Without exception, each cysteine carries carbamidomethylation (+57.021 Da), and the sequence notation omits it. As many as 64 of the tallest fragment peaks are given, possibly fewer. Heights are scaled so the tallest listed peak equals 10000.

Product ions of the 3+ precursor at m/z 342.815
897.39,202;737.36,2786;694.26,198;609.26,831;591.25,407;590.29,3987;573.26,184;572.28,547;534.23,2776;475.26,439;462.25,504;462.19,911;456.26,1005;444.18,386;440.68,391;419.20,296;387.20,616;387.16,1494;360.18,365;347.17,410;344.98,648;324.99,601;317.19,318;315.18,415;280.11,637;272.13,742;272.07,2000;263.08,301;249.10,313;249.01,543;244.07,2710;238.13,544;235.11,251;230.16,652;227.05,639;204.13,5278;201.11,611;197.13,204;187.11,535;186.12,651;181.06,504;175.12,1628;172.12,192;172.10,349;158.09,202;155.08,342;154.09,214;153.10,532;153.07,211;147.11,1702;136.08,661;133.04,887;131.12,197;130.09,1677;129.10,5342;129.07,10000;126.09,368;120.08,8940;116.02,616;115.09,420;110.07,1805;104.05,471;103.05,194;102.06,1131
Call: ECFDRDGK
P(correct): 99%
Modifications: only the fixed ones
Calculated monoisotopic mass: 1025.4236 Da
Share of listed intensity explained: 57%
Source protein: Major vault protein (Mvp, Q9EQK5)
Position in protein: 181-188
Protein's organism: Mus musculus
Order not shown by the fragments: R5-D6
Fragment assignments: 147.11 [y1], 204.13 [y2], 475.26 [y4], 238.13 [y4++], 590.29 [y5], 737.36 [y6], 897.39 [y7], 129.10 [y1-H2O], 130.09 [y1-NH3], 186.12 [y2-H2O], 187.11 [y2-NH3], 572.28 [y5-H2O], 573.26 [y5-NH3], 360.18 [y6-H2O++], 440.68 [y7-NH3++], 272.07 [b2-H2O], 102.06 [a1], 272.13 [internal-DR], 387.16 [internal-DRD], 419.20 [internal-FDR], 444.18 [internal-DRDG], 534.23 [internal-FDRD], 120.08 [Imm-F], 133.04 [Imm-C(cam)]

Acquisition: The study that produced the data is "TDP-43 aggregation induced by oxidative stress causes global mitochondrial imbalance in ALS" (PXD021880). The sample was obtained from Mus musculus. Proteolysis was carried out with trypsin. MS used: Q Exactive HF. Charge deconvolution was applied to those fragments whose charge was readable.